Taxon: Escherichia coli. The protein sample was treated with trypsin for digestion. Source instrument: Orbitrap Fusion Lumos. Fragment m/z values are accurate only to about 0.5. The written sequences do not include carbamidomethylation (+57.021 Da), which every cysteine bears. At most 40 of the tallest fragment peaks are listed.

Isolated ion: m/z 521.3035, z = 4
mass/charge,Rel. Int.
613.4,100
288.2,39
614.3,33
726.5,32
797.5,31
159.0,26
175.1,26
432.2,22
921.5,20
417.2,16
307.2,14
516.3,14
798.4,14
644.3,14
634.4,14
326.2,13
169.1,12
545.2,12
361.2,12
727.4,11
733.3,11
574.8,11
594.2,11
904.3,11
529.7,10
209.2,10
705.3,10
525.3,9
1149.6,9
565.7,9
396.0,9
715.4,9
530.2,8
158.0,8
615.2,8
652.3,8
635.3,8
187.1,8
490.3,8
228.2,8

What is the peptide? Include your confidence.
VKGVIHWVSAAHALPVEIR
Chance of being right: 99%
Alternatives: none

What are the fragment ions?
158.0 y1-NH3; 159.0 imm. W; 175.1 y1; 209.2 y3^2+; 228.2 b2; 288.2 y2; 307.2 y5^2+; 417.2 y3; 490.3 b14^3+; 516.3 y4; 574.8 b11^2+; 613.4 y5; 614.3 y5 isotope; 634.4 b6; 726.5 y6; 727.4 y6 isotope; 797.5 y7; 798.4 y7 isotope